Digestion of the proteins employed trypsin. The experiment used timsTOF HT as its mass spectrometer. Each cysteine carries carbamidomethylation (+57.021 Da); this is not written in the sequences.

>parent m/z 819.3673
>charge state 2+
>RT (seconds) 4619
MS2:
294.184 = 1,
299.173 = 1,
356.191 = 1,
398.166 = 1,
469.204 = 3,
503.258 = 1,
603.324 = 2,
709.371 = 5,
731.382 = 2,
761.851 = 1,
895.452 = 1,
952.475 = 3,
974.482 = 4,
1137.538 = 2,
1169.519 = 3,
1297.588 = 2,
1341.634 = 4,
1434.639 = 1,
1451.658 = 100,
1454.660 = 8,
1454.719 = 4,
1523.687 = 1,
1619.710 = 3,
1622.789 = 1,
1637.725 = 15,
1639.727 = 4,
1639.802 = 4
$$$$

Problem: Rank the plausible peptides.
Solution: DAPGGAGCGWGNMLFK
Certainty: secure, 99%
Other candidates: none found

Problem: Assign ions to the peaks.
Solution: 294.184 = y2; 398.166 = b5; 469.204 = b6; 709.371 = y6; 761.851 = y15(2+); 895.452 = y7; 952.475 = y8; 1169.519 = y10; 1297.588 = y12; 1434.639 = y14-NH3; 1451.658 = y14; 1637.725 = precursor

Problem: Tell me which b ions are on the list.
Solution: b5 and b6.

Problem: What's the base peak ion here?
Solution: Assignment for m/z 1451.658: y14, i.e. the last 14 residues (PGGAGCGWGNMLFK), charge 1+.

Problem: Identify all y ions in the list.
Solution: y2, y6, y7, y8, y10, y12, y14 and y15.

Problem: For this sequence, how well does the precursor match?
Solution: The theoretical value, m/z 819.3636, yields a relative error of +4.5 ppm.